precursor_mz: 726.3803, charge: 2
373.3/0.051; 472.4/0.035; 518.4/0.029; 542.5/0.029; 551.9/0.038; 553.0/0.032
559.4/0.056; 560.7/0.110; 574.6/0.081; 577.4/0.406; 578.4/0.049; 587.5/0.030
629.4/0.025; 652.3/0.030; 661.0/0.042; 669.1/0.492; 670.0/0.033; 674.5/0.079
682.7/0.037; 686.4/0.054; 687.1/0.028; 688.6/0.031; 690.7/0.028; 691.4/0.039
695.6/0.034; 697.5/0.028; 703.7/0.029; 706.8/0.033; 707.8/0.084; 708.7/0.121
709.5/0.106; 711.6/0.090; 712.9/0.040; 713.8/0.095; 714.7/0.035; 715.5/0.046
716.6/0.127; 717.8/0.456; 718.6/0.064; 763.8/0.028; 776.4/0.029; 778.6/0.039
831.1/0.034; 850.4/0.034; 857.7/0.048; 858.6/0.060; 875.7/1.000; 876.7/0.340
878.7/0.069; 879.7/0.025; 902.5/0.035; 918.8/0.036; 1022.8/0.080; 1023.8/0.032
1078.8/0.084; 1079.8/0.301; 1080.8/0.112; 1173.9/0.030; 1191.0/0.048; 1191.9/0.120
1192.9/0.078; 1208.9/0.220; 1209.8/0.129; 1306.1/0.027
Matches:
#1 DKEGFPGFSLINK: very strong, 99%
PTMs: none; Theoretical neutral mass: 1450.7456 Da; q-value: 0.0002; Taxon: Selaginella moellendorffii; Measured neutral mass: 1450.746 Da
Assignments: [(373.3, "b3+"), (559.4, "b5-H2O+"), (574.6, "y5+"), (577.4, "b5+"), (578.4, "b5+ 13C"), (669.1, "y12++"), (674.5, "b6+"), (717.8, "parent-H2O++"), (778.6, "y7+"), (857.7, "y8-H2O+"), (858.6, "y8-NH3+"), (875.7, "y8+"), (876.7, "y8+ 13C"), (878.7, "b8+"), (879.7, "b8+ 13C"), (1022.8, "y9+"), (1023.8, "y9+ 13C"), (1078.8, "b10+"), (1079.8, "y10+"), (1080.8, "y10+ 13C"), (1173.9, "b11-H2O+"), (1191.9, "b11+"), (1192.9, "b11+ 13C"), (1208.9, "y11+"), (1209.8, "y11+ 13C")]

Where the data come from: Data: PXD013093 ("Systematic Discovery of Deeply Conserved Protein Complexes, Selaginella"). The sample was prepared from Selaginella moellendorffii. Recorded for this sample: run type: fraction series; material: green tissue; extract: native protein extract, size exclusion chromatography; fraction: SEC fraction 03. Cleavage enzyme: trypsin. Analysis was carried out on Orbitrap Fusion Lumos. Expect fragment mass errors of up to 0.5 m/z.